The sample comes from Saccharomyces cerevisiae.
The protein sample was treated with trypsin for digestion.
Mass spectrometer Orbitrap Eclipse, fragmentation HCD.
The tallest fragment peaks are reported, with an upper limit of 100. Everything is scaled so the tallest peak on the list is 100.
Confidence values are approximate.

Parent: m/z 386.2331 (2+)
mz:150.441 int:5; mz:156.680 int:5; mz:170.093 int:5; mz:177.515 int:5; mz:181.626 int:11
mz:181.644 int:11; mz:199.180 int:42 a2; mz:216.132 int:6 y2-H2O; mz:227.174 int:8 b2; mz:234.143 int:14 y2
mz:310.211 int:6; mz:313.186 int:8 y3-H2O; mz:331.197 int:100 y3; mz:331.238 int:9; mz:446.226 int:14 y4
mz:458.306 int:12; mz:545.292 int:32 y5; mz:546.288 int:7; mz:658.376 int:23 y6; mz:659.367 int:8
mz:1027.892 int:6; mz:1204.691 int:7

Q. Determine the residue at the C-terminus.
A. K, that is, lysine.

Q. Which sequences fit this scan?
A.
1) LLVDPSK	0.99

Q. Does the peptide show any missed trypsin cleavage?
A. No.